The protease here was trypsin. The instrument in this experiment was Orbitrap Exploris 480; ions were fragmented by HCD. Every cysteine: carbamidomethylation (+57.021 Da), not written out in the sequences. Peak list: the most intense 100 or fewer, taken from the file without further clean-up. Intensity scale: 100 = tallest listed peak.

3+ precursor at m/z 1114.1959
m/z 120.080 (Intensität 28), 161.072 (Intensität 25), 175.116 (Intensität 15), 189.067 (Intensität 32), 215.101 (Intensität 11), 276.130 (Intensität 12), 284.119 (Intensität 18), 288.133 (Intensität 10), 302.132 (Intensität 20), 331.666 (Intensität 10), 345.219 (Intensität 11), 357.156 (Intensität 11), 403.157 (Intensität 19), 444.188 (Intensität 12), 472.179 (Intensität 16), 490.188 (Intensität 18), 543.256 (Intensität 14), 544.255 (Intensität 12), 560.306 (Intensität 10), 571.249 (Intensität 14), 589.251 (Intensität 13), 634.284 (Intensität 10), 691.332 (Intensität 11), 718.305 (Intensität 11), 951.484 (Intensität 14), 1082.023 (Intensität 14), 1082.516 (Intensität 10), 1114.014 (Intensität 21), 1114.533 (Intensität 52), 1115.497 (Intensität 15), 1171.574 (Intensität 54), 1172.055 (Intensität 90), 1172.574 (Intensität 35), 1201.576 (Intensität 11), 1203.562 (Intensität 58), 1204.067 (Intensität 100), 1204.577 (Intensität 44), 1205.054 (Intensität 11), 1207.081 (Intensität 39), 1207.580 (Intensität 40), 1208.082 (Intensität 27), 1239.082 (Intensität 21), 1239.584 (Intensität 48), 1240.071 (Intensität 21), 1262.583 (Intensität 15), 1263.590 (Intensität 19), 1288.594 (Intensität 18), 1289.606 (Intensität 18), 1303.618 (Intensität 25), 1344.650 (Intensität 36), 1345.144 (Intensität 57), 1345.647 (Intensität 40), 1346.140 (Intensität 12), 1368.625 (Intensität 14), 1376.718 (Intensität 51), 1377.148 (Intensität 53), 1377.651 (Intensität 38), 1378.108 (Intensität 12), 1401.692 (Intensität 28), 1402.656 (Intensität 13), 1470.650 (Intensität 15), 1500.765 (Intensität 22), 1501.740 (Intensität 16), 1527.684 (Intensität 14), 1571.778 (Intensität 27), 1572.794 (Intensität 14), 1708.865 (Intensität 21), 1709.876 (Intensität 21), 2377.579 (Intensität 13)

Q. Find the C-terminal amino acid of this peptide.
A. Arginine, i.e. R.

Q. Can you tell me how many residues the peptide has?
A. Residue count: 31.

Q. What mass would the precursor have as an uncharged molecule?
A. First m/z − 1.00728, then × 3: 3339.566 Da.

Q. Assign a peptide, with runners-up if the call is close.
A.
#1 GMVDSVFQAPM(+15.99)GTGTHHAVLSSYEYVSQGLR 99%

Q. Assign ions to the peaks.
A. 120.08: Imm-F, 161.07: a2, 175.12: y1, 189.07: b2, 284.12: internal VDS-H2O, 288.13: b3, 302.13: internal VDS, 345.22: y3, 403.16: b4, 444.19: internal QAPM(+15.99), 472.18: b5-H2O, 490.19: b5, 560.31: y5, 571.25: b6-H2O, 589.25: b6, 718.31: b7-H2O, 951.48: y8, 1115.50: b11-CH4SO, 1201.58: y10, 1203.56: y22++, 1204.07: y22++ isotope, 1204.58: y22++ 2nd isotope, 1207.08: y23-CH4SO++, 1207.58: y23-CH4SO++ isotope, 1208.08: y23-CH4SO++ 2nd isotope, 1239.08: y23++, 1239.58: y23++ isotope, 1288.59: y11, 1289.61: y11 isotope, 1401.69: y12, 1500.77: y13, 1571.78: y14, 1572.79: y14 isotope, 1708.87: y15, 1709.88: y15 isotope

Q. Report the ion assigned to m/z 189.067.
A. At m/z 189.067 the ion is b2, which denotes the first 2 residues (GM), charge 1+.